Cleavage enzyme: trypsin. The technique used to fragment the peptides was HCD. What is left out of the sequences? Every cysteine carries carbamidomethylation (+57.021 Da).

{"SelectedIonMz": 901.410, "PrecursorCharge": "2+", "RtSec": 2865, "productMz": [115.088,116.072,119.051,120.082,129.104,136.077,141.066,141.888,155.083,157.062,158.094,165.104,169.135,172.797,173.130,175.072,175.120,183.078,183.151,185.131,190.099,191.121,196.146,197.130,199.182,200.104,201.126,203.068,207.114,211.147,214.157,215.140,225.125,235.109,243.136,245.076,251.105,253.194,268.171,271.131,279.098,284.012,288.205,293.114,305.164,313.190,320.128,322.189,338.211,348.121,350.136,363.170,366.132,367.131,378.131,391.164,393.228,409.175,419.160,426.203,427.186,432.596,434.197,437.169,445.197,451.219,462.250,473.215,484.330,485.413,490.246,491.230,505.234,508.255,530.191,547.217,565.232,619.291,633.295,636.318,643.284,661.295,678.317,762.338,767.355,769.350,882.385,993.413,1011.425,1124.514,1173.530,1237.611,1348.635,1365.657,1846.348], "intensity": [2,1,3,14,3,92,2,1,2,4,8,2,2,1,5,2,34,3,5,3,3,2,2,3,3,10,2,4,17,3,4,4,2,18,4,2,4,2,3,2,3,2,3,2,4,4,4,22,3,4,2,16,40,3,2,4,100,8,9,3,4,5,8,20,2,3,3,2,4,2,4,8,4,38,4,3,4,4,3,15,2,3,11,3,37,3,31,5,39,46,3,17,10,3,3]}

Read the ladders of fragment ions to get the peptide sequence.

From precursor m/z 901.410 and charge 2+, the neutral mass comes to 1800.805 Da.

y fragments, read from the C-terminus, starting with one water and one proton (19.018):
y1 175.120: +156.102 = R
y2 322.189: +147.069 = F
y3 393.228: +71.039 = A
y4 508.255: +115.027 = a mass that would fit D
y5 636.318: +128.063 = Q
y6 767.355: +131.037 = M
y7 882.385: +115.030 = D
y8 1011.425: +129.040 = E
y9 1124.514: +113.089 = L/I
y10 1237.611: +113.097 = L/I
y11 1365.657: +128.046 = Q
What is left from the last y ion to MH+: 436.16 = a stretch of undetermined residues

b ions in order from the N-terminus, measured from a proton (1.007):
b2 203.068: +202.061 = maybe A + M, or D + S; order not shown
b3 366.132: +163.064 = Y
b4 437.169: +71.037 = A
b5 565.232: +128.063 = Q
b6 678.317: +113.085 = L/I

Together the steps give [202.061 Da]YAQLLEDMQ[115.027 Da]AFR, with each open stretch written as its mass. Any L could be I.

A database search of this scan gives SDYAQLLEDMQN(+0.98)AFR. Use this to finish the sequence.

SD weighs 202.059, for the gap of 202.061.
N(+0.98) weighs 115.027, for the gap of 115.027.
Total: 1800.799 Da calculated, 1800.805 Da from the precursor.

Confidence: 99%
Ion assignments: 175.120 y1, 322.189 y2, 393.228 y3, 508.255 y4, 636.318 y5, 767.355 y6, 882.385 y7, 1011.425 y8, 1124.514 y9, 1237.611 y10, 1365.657 y11, 203.068 b2, 366.132 b3, 437.169 b4, 565.232 b5, 678.317 b6, 158.094 y1-NH3, 305.164 y2-NH3, 490.246 y4-H2O, 491.230 y4-NH3, 993.413 y8-H2O, 1348.635 y11-NH3, 348.121 b3-H2O, 419.160 b4-H2O, 547.217 b5-H2O, 661.295 b6-NH3, 175.072 a2, 409.175 a4, 200.104 internal AQ, 207.114 internal YA-CO, 215.140 internal LE-CO, 225.125 internal LE-H2O, 235.109 internal YA, 243.136 internal LE, 251.105 internal DY-CO, 279.098 internal DY, 313.190 internal AQL, 350.136 internal DYA, 363.170 internal YAQ, 120.082 immonium F, 136.077 immonium Y